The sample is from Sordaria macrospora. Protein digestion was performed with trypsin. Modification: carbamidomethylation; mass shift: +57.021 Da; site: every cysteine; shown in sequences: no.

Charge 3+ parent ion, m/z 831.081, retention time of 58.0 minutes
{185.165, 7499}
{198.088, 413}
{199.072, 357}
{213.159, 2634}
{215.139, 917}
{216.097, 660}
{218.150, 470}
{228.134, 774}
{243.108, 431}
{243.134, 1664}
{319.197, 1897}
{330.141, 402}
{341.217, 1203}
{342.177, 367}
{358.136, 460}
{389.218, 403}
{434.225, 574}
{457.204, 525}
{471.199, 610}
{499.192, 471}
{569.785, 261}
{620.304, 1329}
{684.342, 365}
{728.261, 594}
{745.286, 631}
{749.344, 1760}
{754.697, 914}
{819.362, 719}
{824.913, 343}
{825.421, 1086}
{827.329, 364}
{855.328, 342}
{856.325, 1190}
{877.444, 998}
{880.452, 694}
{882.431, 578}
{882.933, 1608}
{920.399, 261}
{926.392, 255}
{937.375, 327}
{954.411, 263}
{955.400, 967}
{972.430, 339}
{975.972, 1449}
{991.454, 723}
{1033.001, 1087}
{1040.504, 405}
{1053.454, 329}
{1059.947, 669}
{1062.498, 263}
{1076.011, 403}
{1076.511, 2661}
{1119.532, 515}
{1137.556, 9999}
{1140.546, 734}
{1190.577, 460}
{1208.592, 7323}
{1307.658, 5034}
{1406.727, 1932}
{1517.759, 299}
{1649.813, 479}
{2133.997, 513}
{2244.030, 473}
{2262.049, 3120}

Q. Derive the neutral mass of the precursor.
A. The m/z less the proton mass (1.00728), all multiplied by 3, is 2490.221 Da.

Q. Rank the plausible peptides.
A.
1. LVQSNWDNQVVAPYKEWDTAK (prob. 0.99)

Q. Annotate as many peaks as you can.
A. a2+ = 185.165, internal QS-H2O = 198.088, b2+ = 213.159, internal QS = 216.097, y2+ = 218.150, internal VQ = 228.134, internal NQ = 243.108, y3+ = 319.197, internal QSN = 330.141, b3+ = 341.217, internal NQV = 342.177, internal DNQ = 358.136, internal PYK = 389.218, y4+ = 434.225, internal DNQV = 457.204, y5+ = 620.304, y6+ = 749.344, internal PYKEWD = 819.362, y14++ = 824.913, y7+ = 877.444, y15++ = 882.431, y8+ = 1040.504, y18++ = 1076.011, y9+ = 1137.556, y10-H2O+ = 1190.577, y10+ = 1208.592, y11+ = 1307.658, y12+ = 1406.727, y13-NH3+ = 1517.759, y18-NH3+ = 2133.997, y19-NH3+ = 2262.049

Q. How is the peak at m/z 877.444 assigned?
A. The peak at m/z 877.444 is assigned to y7+, which represents the last 7 residues (KEWDTAK), charge 1+.

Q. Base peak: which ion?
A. Ion y9+ is the peak at m/z 1137.556: the last 9 residues (PYKEWDTAK), charge 1+.

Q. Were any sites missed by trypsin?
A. Number missed: 1, directly after K15.

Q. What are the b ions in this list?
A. b2 and b3.